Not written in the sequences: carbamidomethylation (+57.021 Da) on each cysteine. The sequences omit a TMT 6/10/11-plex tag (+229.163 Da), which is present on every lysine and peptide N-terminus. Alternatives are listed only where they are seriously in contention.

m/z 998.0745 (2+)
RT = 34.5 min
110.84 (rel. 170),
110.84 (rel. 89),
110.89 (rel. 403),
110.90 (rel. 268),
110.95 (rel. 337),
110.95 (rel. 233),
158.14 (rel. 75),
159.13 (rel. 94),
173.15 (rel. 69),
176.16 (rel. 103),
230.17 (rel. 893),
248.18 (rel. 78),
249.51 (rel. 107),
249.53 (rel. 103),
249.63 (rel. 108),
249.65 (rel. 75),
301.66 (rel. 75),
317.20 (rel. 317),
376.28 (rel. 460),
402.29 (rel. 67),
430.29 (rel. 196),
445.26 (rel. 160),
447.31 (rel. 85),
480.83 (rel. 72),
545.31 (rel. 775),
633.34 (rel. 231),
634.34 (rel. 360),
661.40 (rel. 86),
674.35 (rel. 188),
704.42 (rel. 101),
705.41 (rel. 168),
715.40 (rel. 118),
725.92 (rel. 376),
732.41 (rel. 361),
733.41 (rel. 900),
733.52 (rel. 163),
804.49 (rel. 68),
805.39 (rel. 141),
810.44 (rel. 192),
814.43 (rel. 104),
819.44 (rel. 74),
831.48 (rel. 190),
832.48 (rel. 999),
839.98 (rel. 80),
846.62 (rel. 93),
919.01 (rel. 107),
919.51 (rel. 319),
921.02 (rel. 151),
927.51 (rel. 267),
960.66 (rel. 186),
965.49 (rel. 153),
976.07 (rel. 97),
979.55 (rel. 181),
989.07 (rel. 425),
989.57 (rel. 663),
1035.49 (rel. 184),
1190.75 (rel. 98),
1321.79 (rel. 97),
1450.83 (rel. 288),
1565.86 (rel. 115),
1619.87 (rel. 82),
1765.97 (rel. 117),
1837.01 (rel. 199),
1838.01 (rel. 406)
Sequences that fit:
1) SIDEMTENLKK | very high, 99%
Mods: only the fixed ones | Chemical formula: C78[13C]12H154N17[15N]3O27S | Theoretical neutral mass: 1994.1327 Da | Bond coverage: 8 of 10 | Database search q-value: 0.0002 | Residues whose order the peaks leave open: T6-E7, L9-K10
Assignments:
ion	m/z
intact tag	230.17
b1	317.20
y1	376.28
a2	402.29
b2	430.29
b3	545.31
y7++	661.40
b4	674.35
y8++	725.92
b5	805.39
b10++	810.44
y10++	839.98
y3	846.62
y4	960.66
precursor-H2O++	989.07
precursor-NH3++	989.57
b7	1035.49
y6	1190.75
y7	1321.79
y8	1450.83
y9	1565.86
b10	1619.87

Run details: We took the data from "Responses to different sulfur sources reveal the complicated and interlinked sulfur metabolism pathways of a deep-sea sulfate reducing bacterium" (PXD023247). Sample organism: Oceanidesulfovibrio marinus. Sample conditions: run type: fraction series; strain: CS1; material: cells. Enzyme used for proteolysis: trypsin. MS2 spectra: HCD, acquired on Q Exactive Plus.